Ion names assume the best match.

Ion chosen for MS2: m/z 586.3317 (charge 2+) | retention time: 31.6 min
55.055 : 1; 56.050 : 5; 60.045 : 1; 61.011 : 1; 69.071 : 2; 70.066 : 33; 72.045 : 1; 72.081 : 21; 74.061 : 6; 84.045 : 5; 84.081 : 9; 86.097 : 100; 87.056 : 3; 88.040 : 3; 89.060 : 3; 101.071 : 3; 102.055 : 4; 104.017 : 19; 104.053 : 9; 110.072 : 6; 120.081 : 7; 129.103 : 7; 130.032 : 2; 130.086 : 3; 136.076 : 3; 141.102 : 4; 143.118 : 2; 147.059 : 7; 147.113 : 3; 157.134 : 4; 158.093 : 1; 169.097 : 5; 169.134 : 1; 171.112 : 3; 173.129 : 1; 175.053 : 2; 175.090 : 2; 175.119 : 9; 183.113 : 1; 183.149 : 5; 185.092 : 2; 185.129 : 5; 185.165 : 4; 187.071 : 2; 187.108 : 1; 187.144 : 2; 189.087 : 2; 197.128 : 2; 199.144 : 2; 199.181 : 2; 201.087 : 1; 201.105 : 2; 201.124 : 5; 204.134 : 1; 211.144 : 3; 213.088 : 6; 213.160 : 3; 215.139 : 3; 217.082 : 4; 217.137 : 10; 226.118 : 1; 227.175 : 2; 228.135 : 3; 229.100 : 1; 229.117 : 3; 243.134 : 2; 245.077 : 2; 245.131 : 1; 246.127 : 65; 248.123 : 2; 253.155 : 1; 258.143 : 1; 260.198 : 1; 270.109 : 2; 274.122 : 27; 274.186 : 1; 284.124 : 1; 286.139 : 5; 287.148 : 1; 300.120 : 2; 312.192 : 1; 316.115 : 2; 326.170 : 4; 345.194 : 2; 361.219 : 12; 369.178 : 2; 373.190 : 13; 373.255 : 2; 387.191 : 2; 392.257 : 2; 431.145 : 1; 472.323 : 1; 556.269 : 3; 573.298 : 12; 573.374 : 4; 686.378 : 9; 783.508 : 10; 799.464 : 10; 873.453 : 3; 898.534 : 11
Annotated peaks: y(1) 175.12, y(2) 274.19, y(3) 361.22, y(5) 573.30, y(5)²⁺ 287.15, y(6) 686.38, y(7) 799.46, y(8) 898.53, b(2) 274.12, b(3) 373.19, y(1)-NH3 158.09, y(5)-NH3 556.27, a(1) 147.06, a(2) 246.13, a(3) 345.19, int. SV-H2O 169.10, int. LP-CO 183.15, int. PD-CO 185.09, int. VI-CO 185.17, int. SV 187.11, int. VV 199.14, int. IL-CO 199.18, int. LP 211.14, int. PD 213.09, int. VI 213.16, int. IL 227.18, int. PDS 300.12, int. LPD 326.17, imm S 60.05, imm P 70.07, imm V 72.08, imm L/I 86.10, imm D 88.04
Suggested sequence: C[Propionamide]VVILPDSVR - 99%
Modifications: propionamide on C1; Chemical formula: C51H90N14O15S; Monoisotopic mass: 1170.6431 Da; Intensity explained: 63%; Organism: Homo sapiens; Residues the ladder does not order: C1-V2, P6-D7

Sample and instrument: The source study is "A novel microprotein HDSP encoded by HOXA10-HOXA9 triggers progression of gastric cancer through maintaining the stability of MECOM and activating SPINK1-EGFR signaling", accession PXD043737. Species sampled: Homo sapiens. The peptides come from proteins digested with trypsin. Mass spectrometer Q Exactive HF, fragmentation HCD.